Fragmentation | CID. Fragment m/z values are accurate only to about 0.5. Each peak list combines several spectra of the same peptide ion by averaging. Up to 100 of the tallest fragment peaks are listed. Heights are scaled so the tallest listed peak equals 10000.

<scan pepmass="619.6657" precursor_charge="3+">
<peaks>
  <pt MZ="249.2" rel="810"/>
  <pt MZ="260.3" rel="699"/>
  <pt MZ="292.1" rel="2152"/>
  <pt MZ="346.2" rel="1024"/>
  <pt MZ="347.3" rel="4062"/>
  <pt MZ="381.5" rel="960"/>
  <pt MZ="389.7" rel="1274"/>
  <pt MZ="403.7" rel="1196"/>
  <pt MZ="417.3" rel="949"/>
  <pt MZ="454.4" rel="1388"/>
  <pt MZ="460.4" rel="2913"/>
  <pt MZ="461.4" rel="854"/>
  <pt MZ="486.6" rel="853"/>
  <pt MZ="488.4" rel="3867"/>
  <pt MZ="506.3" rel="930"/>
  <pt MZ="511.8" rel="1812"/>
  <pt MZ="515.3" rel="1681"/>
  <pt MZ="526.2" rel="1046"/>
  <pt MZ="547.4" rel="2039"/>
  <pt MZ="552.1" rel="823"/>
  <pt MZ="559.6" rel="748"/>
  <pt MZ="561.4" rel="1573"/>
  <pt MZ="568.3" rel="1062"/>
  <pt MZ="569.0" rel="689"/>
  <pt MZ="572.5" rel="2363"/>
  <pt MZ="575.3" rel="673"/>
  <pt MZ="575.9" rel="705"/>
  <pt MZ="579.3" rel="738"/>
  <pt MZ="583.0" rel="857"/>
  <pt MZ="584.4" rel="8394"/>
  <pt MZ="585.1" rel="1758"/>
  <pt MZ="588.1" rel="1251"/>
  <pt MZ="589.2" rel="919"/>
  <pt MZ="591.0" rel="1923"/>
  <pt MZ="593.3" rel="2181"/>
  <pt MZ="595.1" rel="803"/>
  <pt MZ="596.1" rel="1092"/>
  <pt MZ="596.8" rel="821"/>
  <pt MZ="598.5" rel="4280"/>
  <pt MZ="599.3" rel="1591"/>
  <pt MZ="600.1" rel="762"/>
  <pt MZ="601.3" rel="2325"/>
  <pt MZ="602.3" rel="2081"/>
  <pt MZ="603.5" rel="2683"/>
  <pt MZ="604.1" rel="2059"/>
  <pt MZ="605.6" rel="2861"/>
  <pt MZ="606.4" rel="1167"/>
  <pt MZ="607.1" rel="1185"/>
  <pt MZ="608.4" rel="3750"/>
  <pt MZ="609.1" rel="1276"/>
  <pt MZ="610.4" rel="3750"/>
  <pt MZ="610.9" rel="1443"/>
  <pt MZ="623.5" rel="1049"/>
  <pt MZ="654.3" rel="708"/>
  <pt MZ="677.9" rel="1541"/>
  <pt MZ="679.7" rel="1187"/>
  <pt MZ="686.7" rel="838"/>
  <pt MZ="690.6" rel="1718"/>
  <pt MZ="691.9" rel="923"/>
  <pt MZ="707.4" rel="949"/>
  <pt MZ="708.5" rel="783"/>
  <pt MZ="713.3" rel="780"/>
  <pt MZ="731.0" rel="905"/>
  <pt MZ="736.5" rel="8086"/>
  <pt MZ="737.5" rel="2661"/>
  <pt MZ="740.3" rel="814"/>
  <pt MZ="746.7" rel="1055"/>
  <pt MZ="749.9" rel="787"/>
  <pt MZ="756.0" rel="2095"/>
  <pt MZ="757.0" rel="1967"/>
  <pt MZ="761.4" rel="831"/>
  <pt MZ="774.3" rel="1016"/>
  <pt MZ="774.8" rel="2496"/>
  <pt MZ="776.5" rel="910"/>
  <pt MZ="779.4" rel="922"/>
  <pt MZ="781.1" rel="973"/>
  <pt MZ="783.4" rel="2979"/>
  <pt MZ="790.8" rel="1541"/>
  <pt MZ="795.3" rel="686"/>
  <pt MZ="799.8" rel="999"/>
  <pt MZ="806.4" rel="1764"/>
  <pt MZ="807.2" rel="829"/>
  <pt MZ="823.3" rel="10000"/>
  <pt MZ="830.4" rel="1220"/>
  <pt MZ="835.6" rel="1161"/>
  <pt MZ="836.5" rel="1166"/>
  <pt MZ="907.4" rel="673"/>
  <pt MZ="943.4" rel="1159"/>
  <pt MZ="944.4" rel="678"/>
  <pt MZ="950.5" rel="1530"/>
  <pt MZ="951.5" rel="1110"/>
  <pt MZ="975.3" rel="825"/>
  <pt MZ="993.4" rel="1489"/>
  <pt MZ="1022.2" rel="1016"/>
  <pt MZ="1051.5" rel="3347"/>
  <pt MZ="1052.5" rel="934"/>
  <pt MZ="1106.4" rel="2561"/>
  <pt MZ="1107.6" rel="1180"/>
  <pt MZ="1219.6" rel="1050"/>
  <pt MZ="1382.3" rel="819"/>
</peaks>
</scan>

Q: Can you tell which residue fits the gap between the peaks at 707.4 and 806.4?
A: The difference is 99.0, which corresponds to valine (V), residue mass 99.1.

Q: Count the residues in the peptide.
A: It contains 16 residues.

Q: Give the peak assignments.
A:
- y2+, 260.3
- b2+, 292.1
- y3+, 347.3
- b7++, 403.7
- b8++, 454.4
- y4+, 460.4
- y4+ iso1, 461.4
- b9++, 511.8
- b10++, 561.4
- y10++, 575.9
- y5+, 623.5
- b6+, 707.4
- y6+, 736.5
- y6+ iso1, 737.5
- b13++, 756.0
- y14++, 783.4
- b7+, 806.4
- y7+, 835.6
- b8+, 907.4
- y8+, 950.5
- y8+ iso1, 951.5
- y9+, 1051.5
- y9+ iso1, 1052.5

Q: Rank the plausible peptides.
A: {"YKPSC(cam)AVTDVLYLSIK": "confident, 99%"}

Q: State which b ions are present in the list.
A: b2, b6, b7, b8, b9, b10 and b13.

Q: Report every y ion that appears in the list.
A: y2, y3, y4, y5, y6, y7, y8, y9, y10 and y14.